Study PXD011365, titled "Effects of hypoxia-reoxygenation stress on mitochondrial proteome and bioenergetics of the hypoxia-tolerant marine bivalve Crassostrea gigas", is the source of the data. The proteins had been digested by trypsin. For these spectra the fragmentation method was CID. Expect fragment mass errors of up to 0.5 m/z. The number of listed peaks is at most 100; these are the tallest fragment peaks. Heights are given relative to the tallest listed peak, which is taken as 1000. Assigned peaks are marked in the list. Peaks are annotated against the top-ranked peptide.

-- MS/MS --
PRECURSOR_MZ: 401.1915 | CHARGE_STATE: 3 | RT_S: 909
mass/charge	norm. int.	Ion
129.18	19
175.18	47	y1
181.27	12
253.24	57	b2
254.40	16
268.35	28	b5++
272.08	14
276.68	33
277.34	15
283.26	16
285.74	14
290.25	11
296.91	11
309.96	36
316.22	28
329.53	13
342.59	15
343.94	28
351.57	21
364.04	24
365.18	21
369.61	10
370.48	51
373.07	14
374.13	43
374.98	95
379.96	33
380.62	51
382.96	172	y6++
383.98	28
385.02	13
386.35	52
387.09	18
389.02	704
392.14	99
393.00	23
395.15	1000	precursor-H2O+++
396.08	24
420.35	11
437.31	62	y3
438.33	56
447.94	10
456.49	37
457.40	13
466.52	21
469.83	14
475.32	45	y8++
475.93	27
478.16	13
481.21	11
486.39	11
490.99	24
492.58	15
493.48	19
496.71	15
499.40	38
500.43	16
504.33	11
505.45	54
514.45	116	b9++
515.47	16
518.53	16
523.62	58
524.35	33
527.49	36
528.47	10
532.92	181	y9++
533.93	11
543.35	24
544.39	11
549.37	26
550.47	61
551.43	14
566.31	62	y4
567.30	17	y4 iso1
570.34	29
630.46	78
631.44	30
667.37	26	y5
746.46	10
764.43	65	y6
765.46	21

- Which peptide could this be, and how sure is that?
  {"HDGKPTEFDR": 0.99}

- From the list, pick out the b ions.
  b2, b5 and b9.

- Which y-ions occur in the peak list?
  y1, y3, y4, y5, y6, y8 and y9.